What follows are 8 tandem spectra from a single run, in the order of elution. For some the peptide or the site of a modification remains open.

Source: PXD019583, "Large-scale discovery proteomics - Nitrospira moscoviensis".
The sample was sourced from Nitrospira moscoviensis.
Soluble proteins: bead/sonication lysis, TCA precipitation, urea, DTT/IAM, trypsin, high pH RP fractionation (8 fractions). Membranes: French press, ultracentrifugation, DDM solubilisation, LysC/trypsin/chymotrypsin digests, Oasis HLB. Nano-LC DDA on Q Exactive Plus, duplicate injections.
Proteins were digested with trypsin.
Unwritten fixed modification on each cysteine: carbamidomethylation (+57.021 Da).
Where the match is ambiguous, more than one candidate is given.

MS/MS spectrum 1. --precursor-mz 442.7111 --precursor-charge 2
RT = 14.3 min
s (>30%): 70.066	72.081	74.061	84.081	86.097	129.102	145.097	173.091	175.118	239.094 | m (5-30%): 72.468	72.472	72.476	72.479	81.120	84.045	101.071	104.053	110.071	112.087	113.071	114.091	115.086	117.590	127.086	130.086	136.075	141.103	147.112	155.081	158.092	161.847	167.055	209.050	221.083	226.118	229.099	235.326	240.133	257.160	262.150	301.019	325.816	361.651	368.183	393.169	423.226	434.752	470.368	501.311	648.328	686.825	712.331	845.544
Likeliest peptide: TAAAM(ox)FEK
Match confidence: 0.90
Other candidates: -
Mods: oxidation on M5
Intensity explained: 39%
Measured neutral mass: 883.408 Da
Interpreted peaks:
* 74.06 = a1
* 84.05 = imm(E-H2O)
* 84.08 = imm(K-NH3)
* 104.05 = imm(M)
* 129.10 = y1-H2O
* 130.09 = y1-NH3
* 145.10 = a2
* 147.11 = y1
* 155.08 = b2-H2O
* 173.09 = b2
* 226.12 = b3-H2O
* 423.23 = y3
* 712.33 = y6

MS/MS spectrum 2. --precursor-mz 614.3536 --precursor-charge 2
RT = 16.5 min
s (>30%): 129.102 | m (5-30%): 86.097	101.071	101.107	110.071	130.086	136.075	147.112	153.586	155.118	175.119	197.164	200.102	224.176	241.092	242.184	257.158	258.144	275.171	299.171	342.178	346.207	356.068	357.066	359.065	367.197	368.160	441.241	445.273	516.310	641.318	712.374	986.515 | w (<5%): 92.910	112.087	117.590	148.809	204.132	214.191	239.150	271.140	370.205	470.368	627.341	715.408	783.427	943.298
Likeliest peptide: KIAEAAQAVAQK
Match confidence: 0.99
Other candidates: -
Mods: none
Intensity explained: 59%
Measured neutral mass: 1226.693 Da
Interpreted peaks:
* 86.10 = imm(L/I)
* 101.07 = imm(Q)
* 101.11 = a1
* 129.10 = y1-H2O
* 130.09 = y1-NH3
* 147.11 = y1
* 214.19 = a2
* 224.18 = b2-H2O
* 242.18 = b2
* 257.16 = y2-H2O
* 258.14 = y2-NH3
* 271.14 = internal AAQ
* 275.17 = y2
* 299.17 = internal QAV
* 346.21 = y3
* 370.21 = internal AQAV
* 445.27 = y4
* 516.31 = y5
* 627.34 = y6-NH3
* 715.41 = y7
* 783.43 = b8
* 986.52 = y10

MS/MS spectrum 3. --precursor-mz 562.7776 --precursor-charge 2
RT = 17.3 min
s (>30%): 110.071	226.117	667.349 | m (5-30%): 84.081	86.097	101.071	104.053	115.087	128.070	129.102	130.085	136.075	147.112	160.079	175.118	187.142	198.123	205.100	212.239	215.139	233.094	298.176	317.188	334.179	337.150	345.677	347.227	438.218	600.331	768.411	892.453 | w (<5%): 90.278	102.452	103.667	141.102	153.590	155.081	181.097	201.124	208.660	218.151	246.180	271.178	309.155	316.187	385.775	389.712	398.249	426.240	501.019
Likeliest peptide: MTPQPGSGPPR
Match confidence: 0.90
Other candidates: -
Mods: none
Intensity explained: 32%
Measured neutral mass: 1123.541 Da
Interpreted peaks:
* 101.07 = imm(Q)
* 104.05 = imm(M)
* 175.12 = y1
* 205.10 = a2
* 233.09 = b2
* 334.18 = y7²⁺
* 426.24 = y4
* 438.22 = y9-NH3²⁺
* 667.35 = y7
* 892.45 = y9

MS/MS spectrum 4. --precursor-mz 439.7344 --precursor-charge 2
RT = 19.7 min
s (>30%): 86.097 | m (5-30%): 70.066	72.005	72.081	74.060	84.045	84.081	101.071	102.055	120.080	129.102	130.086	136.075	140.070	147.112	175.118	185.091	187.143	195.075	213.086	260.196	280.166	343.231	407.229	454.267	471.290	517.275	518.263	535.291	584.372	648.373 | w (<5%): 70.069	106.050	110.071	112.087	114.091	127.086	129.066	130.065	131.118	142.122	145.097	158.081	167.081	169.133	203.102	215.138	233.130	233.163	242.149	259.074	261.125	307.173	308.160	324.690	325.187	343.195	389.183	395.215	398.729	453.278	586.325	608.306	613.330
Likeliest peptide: ETLQM(ox)IK
Match confidence: 0.60
Other candidates: ETLQM(ox)LK 0.40
The I/L forms fit the peaks equally well.
Measured neutral mass: 877.454 Da
Interpreted peaks, taking the likeliest candidate:
* 74.06 = imm(T)
* 84.05 = imm(E-H2O)
* 84.08 = imm(K-NH3)
* 86.10 = imm(L/I)
* 101.07 = imm(Q)
* 102.06 = a1
* 129.10 = y1-H2O
* 130.09 = y1-NH3
* 147.11 = y1
* 203.10 = a2
* 213.09 = b2-H2O
* 260.20 = y2
* 324.69 = y5²⁺
* 325.19 = internal TLQ-H2O
* 343.20 = internal TLQ
* 343.23 = y3-CH4SO
* 389.18 = internal LQM(ox)
* 407.23 = y3
* 471.29 = y4-CH4SO
* 517.28 = y4-H2O
* 518.26 = y4-NH3
* 535.29 = y4
* 584.37 = y5-CH4SO
* 648.37 = y5

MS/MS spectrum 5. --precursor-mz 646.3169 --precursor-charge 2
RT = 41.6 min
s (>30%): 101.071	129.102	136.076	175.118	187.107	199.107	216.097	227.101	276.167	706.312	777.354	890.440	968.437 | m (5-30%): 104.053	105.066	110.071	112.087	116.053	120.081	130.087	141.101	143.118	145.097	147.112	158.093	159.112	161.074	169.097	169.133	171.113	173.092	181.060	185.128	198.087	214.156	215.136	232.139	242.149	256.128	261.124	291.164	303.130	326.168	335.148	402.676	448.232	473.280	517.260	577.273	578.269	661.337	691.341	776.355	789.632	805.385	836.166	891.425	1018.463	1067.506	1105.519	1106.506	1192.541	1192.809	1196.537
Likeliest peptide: VSSQLAEEICR
Match confidence: 0.99
Other candidates: -
Mods: only the fixed ones
Intensity explained: 37%
Measured neutral mass: 1290.619 Da
Interpreted peaks:
* 101.07 = imm(Q)
* 112.09 = imm(R-NH3)
* 158.09 = y1-NH3
* 159.11 = a2
* 169.10 = b2-H2O
* 175.12 = y1
* 187.11 = b2
* 256.13 = b3-H2O
* 303.13 = internal SSQ
* 335.15 = y2
* 448.23 = y3
* 577.27 = y4
* 706.31 = y5
* 777.35 = y6
* 890.44 = y7
* 1105.52 = y9
* 1192.54 = y10

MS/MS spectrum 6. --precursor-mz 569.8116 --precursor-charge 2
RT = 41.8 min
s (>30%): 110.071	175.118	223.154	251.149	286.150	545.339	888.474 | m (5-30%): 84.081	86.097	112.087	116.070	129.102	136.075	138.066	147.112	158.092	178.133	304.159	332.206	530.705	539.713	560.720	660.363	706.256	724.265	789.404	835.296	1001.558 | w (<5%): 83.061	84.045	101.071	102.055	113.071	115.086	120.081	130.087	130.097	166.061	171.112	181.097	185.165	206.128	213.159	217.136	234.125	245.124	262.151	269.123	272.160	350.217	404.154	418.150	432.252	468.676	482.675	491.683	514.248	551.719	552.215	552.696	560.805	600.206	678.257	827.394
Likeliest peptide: HLVEDLGLSR
Match confidence: 0.99
Other candidates: -
Mods: none
Intensity explained: 66%
Measured neutral mass: 1137.609 Da
Interpreted peaks:
* 84.05 = imm(E-H2O)
* 86.10 = imm(L/I)
* 102.06 = imm(E)
* 110.07 = imm(H)
* 112.09 = imm(R-NH3)
* 158.09 = y1-NH3
* 171.11 = internal LG
* 175.12 = y1
* 185.17 = internal LV-CO
* 213.16 = internal LV
* 223.15 = a2
* 245.12 = y2-NH3
* 251.15 = b2
* 262.15 = y2
* 332.21 = b3-H2O
* 350.22 = b3
* 432.25 = y4
* 545.34 = y5
* 560.81 = prec-H2O²⁺
* 660.36 = y6
* 789.40 = y7
* 888.47 = y8
* 1001.56 = y9

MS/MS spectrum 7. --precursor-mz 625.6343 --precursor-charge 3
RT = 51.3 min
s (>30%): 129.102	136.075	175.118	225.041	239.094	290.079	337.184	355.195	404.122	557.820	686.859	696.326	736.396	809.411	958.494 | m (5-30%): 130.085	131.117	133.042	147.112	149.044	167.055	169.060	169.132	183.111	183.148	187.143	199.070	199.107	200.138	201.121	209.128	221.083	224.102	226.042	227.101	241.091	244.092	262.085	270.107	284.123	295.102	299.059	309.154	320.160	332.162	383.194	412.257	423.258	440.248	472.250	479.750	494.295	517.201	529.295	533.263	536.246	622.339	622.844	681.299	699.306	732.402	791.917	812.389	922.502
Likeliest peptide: EGTICENLPETHAYLK
Match confidence: 0.90
Other candidates: -
Mods: only the fixed ones
Intensity explained: 23%
Measured neutral mass: 1873.881 Da
Interpreted peaks:
* 129.10 = y1-H2O
* 130.09 = y1-NH3
* 133.04 = imm(C(cam))
* 136.08 = imm(Y)
* 147.11 = y1
* 169.06 = b2-H2O
* 270.11 = b3-H2O
* 383.19 = b4-H2O
* 423.26 = y3
* 479.75 = y8²⁺
* 494.30 = y4
* 732.40 = y6
* 958.49 = y8

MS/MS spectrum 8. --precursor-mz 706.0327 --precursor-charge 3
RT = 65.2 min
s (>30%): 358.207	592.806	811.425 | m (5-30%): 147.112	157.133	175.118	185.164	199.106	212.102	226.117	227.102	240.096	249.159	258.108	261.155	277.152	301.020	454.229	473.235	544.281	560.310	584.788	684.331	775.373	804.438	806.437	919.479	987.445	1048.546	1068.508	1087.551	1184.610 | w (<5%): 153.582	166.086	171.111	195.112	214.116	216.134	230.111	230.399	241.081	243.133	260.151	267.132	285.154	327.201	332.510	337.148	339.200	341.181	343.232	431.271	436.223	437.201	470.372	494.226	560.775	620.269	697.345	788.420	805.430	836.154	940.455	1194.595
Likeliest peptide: SKGYSIGLLEQEPQLDPNK
Match confidence: 0.99
Other candidates: -
Mods: none
Intensity explained: 32%
Measured neutral mass: 2115.076 Da
Interpreted peaks:
* 147.11 = y1
* 199.11 = b2-NH3
* 216.13 = b2
* 261.16 = y2
* 285.15 = y5-NH3²⁺
* 339.20 = internal PQL
* 341.18 = y3-NH3
* 358.21 = y3
* 436.22 = b4
* 454.23 = internal PQLD
* 473.24 = y4
* 697.35 = y6-NH3
* 788.42 = b8-H2O
* 806.44 = b8
* 811.43 = y7
* 919.48 = b17-H2O²⁺
* 940.46 = y8